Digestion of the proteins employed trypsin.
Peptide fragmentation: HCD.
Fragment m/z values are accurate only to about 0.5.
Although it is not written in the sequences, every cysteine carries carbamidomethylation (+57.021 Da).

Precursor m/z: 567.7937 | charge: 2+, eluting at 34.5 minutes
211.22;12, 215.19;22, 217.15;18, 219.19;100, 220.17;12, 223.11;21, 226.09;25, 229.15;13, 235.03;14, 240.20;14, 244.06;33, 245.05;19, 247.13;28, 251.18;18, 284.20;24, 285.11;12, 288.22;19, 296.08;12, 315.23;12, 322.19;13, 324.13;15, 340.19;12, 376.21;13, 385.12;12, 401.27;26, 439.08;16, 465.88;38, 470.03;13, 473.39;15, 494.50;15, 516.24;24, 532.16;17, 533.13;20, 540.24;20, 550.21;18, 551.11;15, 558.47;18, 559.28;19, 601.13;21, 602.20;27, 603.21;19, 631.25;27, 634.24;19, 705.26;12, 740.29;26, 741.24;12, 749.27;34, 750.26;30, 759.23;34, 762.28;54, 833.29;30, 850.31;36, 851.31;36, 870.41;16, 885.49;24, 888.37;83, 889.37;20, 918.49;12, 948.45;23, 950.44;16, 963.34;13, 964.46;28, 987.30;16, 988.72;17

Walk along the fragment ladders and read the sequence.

The precursor m/z of 567.7937 at charge 2+ translates to a neutral mass of 1133.573 Da.

y series | from C-terminus | start H2O + H+ (19.018):
y2 288.22: +269.20 = tentatively L/I + R, order unknown
y3 401.27: +113.05 = L/I
y4 516.24: +114.97 = D
y5 631.25: +115.01 = D
y6 759.23: +127.98 = K/Q
y7 888.37: +129.14 = E
y8 987.30: +98.93 = V
MH+ - last y ion: 147.28 = F

The b-ion series, read from the N-terminus, with a start of 1.007 (one proton):
b2 247.13: +246.12 = tentatively D + M, or F + V, or M(+15.99) + V, order unknown
b3 376.21: +129.08 = E

Result: FVE(K/Q)DDL{269.20}, incomplete where a mass is shown. L is written for L/I.

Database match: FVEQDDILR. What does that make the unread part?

269.20: LR, 269.185 by calculation
Its calculated mass is 1133.572 Da, and the precursor gives 1133.573.

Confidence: almost certain, 99%
Annotated peaks: 288.22 is y2 | 401.27 is y3 | 516.24 is y4 | 631.25 is y5 | 759.23 is y6 | 888.37 is y7 | 987.30 is y8 | 247.13 is b2 | 376.21 is b3 | 870.41 is y7-H2O | 229.15 is b2-H2O | 601.13 is b5-H2O | 602.20 is b5-NH3 | 219.19 is a2 | 889.37 is y7 M+1